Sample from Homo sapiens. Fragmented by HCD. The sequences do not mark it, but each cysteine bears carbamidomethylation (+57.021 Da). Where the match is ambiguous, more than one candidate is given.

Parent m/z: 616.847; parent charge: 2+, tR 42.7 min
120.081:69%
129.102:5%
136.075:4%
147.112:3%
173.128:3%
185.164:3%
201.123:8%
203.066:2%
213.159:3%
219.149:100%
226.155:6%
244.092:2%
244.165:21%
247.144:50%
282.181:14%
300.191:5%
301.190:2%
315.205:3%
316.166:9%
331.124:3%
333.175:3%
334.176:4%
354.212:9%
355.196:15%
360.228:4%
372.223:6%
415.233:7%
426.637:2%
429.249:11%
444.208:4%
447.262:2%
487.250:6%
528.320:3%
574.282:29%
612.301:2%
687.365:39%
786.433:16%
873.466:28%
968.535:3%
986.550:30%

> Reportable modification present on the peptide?
The answer is no.

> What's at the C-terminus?
Residue: lysine (K).

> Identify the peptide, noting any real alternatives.
FVLSVLSDQPK
Assignment confidence: almost certain, 99%

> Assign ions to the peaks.
147.11 (y1), 244.17 (y2), 372.22 (y3), 487.25 (y4), 574.28 (y5), 687.37 (y6), 786.43 (y7), 873.47 (y8), 986.55 (y9), 247.14 (b2), 360.23 (b3), 447.26 (b4), 129.10 (y1-18), 226.16 (y2-18), 354.21 (y3-18), 355.20 (y3-17), 968.54 (y9-18), 429.25 (b4-18), 528.32 (b5-18), 219.15 (a2), 173.13 (internal-LS-28), 185.16 (internal-VL-28), 201.12 (internal-LS), 203.07 (internal-SD), 213.16 (internal-VL), 244.09 (internal-DQ), 282.18 (internal-VLS-18), 300.19 (internal-VLS), 331.12 (internal-SDQ), 444.21 (internal-LSDQ), 120.08 (imm(F))

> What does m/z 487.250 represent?
The ion at m/z 487.250 is y4, corresponding to the last 4 residues (DQPK), charge 1+.

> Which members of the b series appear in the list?
b2, b3 and b4.